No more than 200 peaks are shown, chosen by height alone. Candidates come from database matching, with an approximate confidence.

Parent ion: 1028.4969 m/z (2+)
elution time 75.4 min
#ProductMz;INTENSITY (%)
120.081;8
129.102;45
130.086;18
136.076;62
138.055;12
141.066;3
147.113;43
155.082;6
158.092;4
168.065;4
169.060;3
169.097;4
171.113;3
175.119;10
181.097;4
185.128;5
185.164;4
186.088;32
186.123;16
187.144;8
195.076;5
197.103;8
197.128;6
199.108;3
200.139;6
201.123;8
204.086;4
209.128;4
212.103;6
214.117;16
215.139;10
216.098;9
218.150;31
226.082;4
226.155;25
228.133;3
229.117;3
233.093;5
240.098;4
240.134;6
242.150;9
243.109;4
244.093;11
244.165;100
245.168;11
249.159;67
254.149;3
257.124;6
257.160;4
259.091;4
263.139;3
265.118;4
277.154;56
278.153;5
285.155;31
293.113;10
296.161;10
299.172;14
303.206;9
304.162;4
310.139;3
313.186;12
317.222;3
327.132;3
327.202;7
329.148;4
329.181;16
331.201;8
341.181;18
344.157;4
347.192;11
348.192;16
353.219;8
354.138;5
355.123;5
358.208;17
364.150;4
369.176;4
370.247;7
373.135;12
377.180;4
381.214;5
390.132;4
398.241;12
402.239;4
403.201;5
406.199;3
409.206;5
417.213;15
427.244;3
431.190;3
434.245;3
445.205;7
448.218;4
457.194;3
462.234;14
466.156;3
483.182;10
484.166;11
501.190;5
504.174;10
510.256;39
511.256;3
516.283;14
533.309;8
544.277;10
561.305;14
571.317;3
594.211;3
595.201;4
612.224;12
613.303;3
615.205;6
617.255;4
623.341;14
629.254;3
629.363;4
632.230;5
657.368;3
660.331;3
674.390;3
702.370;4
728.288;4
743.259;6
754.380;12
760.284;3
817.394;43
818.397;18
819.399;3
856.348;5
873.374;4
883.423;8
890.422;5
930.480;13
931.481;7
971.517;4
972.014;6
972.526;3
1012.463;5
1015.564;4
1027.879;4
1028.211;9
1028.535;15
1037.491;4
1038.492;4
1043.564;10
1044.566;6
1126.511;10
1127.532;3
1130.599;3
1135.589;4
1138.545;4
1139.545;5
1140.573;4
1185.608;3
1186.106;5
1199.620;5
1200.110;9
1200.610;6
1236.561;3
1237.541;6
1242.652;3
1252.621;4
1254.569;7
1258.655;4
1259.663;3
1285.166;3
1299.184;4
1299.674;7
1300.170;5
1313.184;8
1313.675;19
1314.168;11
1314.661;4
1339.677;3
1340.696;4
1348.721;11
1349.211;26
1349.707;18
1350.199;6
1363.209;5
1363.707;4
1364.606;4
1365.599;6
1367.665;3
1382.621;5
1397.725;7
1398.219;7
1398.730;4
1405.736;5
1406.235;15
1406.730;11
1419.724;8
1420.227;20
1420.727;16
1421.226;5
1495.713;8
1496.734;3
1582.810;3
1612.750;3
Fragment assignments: 147.113 [y1 +K], 218.150 [y2 +A], 347.192 [y3 +E], 510.256 [y4 +Y], 623.341 [y5 +I], 754.380 [y6 +M], 883.423 [y7 +E], 1012.463 [y8 +E], 1126.511 [y9 +N], 1254.569 [y10 +Q], 1382.621 [y11 +Q], 1495.713 [y12 +L], 277.154 [b2 +YL], 348.192 [b3 +A], 462.234 [b4 +N], 561.305 [b5 +V], 674.390 [b6 +L], 129.102 [y1-H2O], 130.086 [y1-NH3], 200.139 [y2-H2O], 201.123 [y2-NH3], 329.181 [y3-H2O], 1236.561 [y10-H2O], 1237.541 [y10-NH3], 1364.606 [y11-H2O], 1365.599 [y11-NH3], 445.205 [b4-NH3], 544.277 [b5-NH3], 249.159 [a2], 533.309 [a5], 285.155 [internal-ANV], 299.172 [internal-LAN], 327.202 [internal-NVL], 355.123 [internal-NEE-H2O], 364.150 [internal-YEA], 373.135 [internal-NEE], 390.132 [internal-EEM], 398.241 [internal-LANV], 406.199 [internal-IYE], 504.174 [internal-NEEM], 136.076 [immonium Y], 511.256 [y4 M+1]
Proposed sequence: YLANVLQQNEEMIYEAK (0.90)
Modified residues: none
Precursor error: -9.3 ppm
Backbone bonds with an ion: 15 of 16
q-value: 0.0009
Protein match: Uncharacterized protein (TDE_1128, Q73NM4)
Residues: 135-151
Neutral mass: 2054.979 Da
Stretches of unproven order: Y1-L2

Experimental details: Derived from Treponema denticola ATCC 35405. Sample details: strain: ATCC 35405. Protease: trypsin. The spectra were recorded on Q Exactive.